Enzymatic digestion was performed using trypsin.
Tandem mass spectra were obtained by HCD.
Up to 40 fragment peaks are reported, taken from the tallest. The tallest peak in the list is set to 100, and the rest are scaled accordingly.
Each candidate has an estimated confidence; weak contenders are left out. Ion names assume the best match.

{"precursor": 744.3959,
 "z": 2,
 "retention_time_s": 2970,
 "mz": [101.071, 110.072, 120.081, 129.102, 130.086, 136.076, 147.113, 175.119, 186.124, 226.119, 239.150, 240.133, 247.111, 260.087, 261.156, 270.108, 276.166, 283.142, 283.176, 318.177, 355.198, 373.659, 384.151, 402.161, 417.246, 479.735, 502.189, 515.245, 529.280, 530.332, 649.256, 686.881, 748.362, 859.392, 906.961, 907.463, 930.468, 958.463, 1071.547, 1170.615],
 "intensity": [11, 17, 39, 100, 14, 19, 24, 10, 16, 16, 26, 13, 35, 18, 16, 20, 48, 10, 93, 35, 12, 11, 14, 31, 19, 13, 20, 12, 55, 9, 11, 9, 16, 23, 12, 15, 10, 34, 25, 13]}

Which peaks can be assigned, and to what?
147.113,y1+ +K
261.156,y2+ +N
318.177,y3+ +G
417.246,y4+ +V
530.332,y5+ +L
686.881,y12++
502.189,b4+
649.256,b5+ +F
373.659,b6++ +P
859.392,b7+ +I
958.463,b8+ +V
479.735,b8++
1071.547,b9+ +L
1170.615,b10+ +V
129.102,y1-H2O+
130.086,y1-NH3+
930.468,a8+
120.081,F immonium

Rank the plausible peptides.
DRDDFPIVLVGNK - high, 99%

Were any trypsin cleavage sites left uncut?
Missed cleavages: 1; C-terminal to R2.

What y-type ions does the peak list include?
y1, y2, y3, y4, y5 and y12.

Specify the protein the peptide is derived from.
Ras-related protein R-Ras (Rras, P10833, Mus musculus), residues 131 to 143.